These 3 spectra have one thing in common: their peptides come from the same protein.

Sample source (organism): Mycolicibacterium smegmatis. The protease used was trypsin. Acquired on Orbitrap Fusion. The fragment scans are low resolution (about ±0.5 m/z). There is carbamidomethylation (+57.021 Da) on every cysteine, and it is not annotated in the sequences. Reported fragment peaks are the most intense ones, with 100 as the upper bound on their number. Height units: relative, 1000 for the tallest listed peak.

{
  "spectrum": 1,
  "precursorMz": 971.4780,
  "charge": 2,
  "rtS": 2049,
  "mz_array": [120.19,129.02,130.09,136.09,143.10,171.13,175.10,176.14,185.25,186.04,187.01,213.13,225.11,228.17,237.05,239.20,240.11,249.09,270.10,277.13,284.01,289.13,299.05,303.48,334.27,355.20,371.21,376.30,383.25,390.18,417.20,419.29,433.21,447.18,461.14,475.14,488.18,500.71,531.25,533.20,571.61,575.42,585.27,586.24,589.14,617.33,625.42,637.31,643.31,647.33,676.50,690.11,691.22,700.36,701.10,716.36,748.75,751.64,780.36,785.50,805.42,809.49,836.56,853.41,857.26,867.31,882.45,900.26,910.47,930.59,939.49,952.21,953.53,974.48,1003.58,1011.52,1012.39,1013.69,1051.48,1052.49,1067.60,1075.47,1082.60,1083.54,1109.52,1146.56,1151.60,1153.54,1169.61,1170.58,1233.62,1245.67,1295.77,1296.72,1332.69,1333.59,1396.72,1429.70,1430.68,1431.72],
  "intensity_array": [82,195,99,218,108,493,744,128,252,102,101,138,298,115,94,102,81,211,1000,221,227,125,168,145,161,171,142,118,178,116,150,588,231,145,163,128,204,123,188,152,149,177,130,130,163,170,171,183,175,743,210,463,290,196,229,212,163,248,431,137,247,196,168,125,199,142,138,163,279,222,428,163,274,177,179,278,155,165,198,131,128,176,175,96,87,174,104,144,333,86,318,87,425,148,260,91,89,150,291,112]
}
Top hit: VAVIYYSATGHGTTM[+15.9949]AQR
Confidence in the match: secure, 99%
Fragment ions: imm(Y) at 136.09, a2 at 143.10, b2 at 171.13, y1 at 175.10, b3 at 270.10, b4 at 383.25, y12(2+) at 617.33, y7 at 780.36, b8 at 867.31, y9 at 974.48, y10 at 1075.47, y11 at 1146.56, y12 at 1233.62, y13 at 1396.72

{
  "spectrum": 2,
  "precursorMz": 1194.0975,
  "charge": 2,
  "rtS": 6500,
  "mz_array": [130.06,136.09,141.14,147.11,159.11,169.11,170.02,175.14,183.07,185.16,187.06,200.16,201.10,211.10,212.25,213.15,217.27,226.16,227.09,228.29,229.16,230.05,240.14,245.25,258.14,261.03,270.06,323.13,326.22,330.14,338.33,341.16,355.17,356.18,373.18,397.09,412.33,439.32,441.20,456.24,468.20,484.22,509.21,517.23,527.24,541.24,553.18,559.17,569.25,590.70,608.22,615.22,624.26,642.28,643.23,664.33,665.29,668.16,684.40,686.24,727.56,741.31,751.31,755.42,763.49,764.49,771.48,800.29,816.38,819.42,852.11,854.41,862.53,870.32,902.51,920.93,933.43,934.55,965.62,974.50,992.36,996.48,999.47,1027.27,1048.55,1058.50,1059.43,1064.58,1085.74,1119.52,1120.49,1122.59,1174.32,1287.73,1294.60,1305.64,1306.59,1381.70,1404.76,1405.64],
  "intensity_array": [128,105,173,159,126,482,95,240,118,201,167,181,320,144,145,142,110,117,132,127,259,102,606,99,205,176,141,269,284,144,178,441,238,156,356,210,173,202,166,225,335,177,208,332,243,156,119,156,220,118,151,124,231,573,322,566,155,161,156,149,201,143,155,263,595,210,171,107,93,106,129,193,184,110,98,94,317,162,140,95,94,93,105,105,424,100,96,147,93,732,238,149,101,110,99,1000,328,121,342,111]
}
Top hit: DLPAATGEDIVWADAVVFGSPTR
Confidence in the match: secure, 99%
Fragment ions: imm(W) at 159.11, y1 at 175.14, a2 at 201.10, b2-18 at 211.10, b2 at 229.16, y2-18 at 258.14, b3 at 326.22, y3-18 at 355.17, y3 at 373.18, b4 at 397.09, b5 at 468.20, y5 at 517.23, a6 at 541.24, b6 at 569.25, b7-18 at 608.22, y6 at 664.33, y6 13C at 665.29, b8 at 755.42, y7 at 763.49, y7 13C at 764.49, y8 at 862.53, b9 at 870.32, y9 at 933.43, y9 13C at 934.55, y10 at 1048.55, b11-18 at 1064.58, y11 at 1119.52, y11 13C at 1120.49, y12 at 1305.64, y12 13C at 1306.59, y13 at 1404.76, y13 13C at 1405.64

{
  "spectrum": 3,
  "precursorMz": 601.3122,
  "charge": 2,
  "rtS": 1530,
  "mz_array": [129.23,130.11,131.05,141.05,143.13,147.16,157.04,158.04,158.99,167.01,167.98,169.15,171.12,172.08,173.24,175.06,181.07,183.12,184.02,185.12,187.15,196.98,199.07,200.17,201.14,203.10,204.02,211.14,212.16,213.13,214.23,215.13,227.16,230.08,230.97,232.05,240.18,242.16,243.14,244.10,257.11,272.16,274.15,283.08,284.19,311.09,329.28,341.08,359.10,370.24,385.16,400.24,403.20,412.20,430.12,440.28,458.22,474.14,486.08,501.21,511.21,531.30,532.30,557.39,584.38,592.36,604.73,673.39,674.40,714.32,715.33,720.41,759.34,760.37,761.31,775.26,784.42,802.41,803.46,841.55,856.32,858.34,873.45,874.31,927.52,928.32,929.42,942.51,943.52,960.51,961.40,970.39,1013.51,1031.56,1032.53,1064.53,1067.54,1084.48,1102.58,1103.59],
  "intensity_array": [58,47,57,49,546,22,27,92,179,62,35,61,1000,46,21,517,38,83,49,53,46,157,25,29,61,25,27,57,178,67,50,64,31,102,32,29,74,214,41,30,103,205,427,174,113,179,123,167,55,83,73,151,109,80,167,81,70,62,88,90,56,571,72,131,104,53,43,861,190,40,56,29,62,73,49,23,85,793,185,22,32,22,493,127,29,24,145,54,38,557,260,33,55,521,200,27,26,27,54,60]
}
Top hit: VAASAEAAGAEVR
Confidence in the match: secure, 99%
Fragment ions: a2 at 143.13, y1-17 at 158.04, b2 at 171.12, y1 at 175.06, b3 at 242.16, y2-17 at 257.11, y2 at 274.15, b4-18 at 311.09, b4 at 329.28, b5 at 400.24, y3 at 403.20, b6-18 at 511.21, y5 at 531.30, y5 13C at 532.30, y6-18 at 584.38, p-18(2+) at 592.36, y7 at 673.39, y7 13C at 674.40, y8-18 at 784.42, y8 at 802.41, y8 13C at 803.46, y9 at 873.45, y9 13C at 874.31, y10-18 at 942.51, y10 at 960.51, y10 13C at 961.40, y11-18 at 1013.51, y11 at 1031.56, y11 13C at 1032.53, y12-18 at 1084.48, y12 at 1102.58

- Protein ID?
  Flavodoxin/nitric oxide synthase (MSMEI_2315, I7FB67).

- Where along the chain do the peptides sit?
  VAVIYYSATGHGTTMAQR (8-25), VAASAEAAGAEVR (26-38), DLPAATGEDIVWADAVVFGSPTR (66-88).

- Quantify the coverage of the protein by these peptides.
  The peptides include 54 of the 203 residues of the protein (27%).